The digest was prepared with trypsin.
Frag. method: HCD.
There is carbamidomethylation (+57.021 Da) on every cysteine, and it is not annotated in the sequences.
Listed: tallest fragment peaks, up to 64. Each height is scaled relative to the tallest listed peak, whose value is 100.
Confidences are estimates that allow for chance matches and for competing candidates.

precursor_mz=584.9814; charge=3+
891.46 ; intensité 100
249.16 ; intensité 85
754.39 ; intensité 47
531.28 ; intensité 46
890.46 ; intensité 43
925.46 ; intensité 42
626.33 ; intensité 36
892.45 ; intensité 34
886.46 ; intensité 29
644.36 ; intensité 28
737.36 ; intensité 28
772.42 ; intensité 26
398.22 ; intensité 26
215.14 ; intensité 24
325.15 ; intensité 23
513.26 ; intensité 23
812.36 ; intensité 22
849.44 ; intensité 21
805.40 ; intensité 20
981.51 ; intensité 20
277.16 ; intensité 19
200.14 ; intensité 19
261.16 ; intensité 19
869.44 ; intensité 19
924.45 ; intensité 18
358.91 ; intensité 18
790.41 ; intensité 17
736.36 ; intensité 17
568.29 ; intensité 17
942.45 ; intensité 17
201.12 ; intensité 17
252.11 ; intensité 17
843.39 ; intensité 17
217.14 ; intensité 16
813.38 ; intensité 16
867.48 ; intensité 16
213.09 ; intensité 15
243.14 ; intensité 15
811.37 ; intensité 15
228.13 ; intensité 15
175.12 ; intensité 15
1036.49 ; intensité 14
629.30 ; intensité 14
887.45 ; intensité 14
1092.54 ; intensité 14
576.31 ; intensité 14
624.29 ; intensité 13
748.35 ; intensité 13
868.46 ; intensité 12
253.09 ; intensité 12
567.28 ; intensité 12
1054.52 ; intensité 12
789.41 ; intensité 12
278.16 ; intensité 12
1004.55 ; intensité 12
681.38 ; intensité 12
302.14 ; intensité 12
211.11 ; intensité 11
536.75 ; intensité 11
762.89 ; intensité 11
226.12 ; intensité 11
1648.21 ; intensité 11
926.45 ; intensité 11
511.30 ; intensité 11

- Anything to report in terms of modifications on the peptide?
  None to report.

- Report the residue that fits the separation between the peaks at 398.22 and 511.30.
  The spacing of 113.08 matches leucine or isoleucine (L/I), whose residue mass is 113.08.

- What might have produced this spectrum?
    KTEATLQNLQDIHNK	99%

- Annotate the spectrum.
  754.39 y6
531.28 b5
626.33 y5
886.46 b8
644.36 b6
737.36 y6-NH3
772.42 b7
398.22 y3
513.26 b5-H2O
981.51 y8
261.16 y2
869.44 b8-NH3
867.48 y7
1092.54 y9-NH3
868.46 b8-H2O
302.14 internal TEA
511.30 y4

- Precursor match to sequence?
  The mass error is +3.3 ppm, as the calculated m/z is 584.9795.

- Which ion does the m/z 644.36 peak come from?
  Peak m/z 644.36 -> b6: the first 6 residues (KTEATL), charge 1+.